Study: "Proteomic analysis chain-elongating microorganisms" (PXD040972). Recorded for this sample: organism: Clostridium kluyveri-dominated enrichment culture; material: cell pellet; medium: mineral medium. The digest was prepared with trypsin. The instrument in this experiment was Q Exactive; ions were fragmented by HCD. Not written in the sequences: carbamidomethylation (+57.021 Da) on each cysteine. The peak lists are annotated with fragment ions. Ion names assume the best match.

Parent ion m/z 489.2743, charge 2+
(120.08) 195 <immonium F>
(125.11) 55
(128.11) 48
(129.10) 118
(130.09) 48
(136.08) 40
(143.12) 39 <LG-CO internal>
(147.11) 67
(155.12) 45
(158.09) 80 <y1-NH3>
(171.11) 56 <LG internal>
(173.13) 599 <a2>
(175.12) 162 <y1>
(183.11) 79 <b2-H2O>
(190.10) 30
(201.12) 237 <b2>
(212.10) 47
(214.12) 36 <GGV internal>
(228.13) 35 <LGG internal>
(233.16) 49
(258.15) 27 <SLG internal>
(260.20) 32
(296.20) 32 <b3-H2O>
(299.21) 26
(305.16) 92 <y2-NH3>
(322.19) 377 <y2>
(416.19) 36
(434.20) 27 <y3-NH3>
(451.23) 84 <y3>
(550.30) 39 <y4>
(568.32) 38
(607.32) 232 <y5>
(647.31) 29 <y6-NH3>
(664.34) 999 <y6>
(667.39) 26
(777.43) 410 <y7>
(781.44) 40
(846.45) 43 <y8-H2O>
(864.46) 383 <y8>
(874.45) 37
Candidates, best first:
* LSLGGVEFR 99%
Calculated mass: 976.5342 Da; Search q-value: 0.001; Neutral mass: 976.534 Da